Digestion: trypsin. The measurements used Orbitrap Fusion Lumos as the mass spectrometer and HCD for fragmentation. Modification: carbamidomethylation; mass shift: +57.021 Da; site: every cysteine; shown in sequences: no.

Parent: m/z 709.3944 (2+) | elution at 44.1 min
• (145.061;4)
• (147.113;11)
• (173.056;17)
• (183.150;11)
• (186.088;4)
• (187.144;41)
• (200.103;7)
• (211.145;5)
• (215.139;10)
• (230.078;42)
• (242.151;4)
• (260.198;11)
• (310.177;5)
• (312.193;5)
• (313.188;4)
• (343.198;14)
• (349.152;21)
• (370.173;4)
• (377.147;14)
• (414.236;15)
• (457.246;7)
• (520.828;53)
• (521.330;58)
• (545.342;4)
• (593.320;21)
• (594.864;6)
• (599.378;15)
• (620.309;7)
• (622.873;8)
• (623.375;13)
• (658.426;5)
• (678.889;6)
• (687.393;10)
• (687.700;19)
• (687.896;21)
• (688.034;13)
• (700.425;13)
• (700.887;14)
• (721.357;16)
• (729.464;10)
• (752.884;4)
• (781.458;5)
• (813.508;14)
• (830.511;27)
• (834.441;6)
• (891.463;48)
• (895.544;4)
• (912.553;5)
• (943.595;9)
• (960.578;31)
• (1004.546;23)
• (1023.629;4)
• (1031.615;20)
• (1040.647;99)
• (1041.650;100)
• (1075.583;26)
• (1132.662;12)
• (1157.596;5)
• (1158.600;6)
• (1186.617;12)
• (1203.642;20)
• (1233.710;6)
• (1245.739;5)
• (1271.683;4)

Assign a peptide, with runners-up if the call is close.
TIQAIGITYFYK
Match confidence: 0.90

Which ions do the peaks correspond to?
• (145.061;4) [?]
• (147.113;11) [y1]
• (173.056;17) [?]
• (183.150;11) [?]
• (186.088;4) [?]
• (187.144;41) [a2]
• (200.103;7) [?]
• (211.145;5) [?]
• (215.139;10) [b2]
• (230.078;42) [?]
• (242.151;4) [AIG internal]
• (260.198;11) [?]
• (310.177;5) [y2]
• (312.193;5) [?]
• (313.188;4) [IQA internal]
• (343.198;14) [b3]
• (349.152;21) [?]
• (370.173;4) [?]
• (377.147;14) [?]
• (414.236;15) [b4]
• (457.246;7) [y3]
• (520.828;53) [?]
• (521.330;58) [?]
• (545.342;4) [?]
• (593.320;21) [y10-H2O++]
• (594.864;6) [?]
• (599.378;15) [?]
• (620.309;7) [y4]
• (622.873;8) [?]
• (623.375;13) [?]
• (658.426;5) [?]
• (678.889;6) [?]
• (687.393;10) [?]
• (687.700;19) [?]
• (687.896;21) [?]
• (688.034;13) [?]
• (700.425;13) [?]
• (700.887;14) [?]
• (721.357;16) [y5]
• (729.464;10) [?]
• (752.884;4) [?]
• (781.458;5) [?]
• (813.508;14) [?]
• (830.511;27) [?]
• (834.441;6) [y6]
• (891.463;48) [y7]
• (895.544;4) [?]
• (912.553;5) [?]
• (943.595;9) [?]
• (960.578;31) [?]
• (1004.546;23) [y8]
• (1023.629;4) [?]
• (1031.615;20) [?]
• (1040.647;99) [?]
• (1041.650;100) [?]
• (1075.583;26) [y9]
• (1132.662;12) [?]
• (1157.596;5) [?]
• (1158.600;6) [?]
• (1186.617;12) [y10-NH3]
• (1203.642;20) [y10]
• (1233.710;6) [?]
• (1245.739;5) [?]
• (1271.683;4) [?]

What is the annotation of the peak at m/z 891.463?
At m/z 891.463: y7, corresponding to the last 7 residues (GITYFYK), charge 1+.

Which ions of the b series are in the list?
b2, b3 and b4.

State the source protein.
DNA annealing helicase and endonuclease ZRANB3 (ZRANB3, Q5FWF4, Homo sapiens), residues 66 to 77.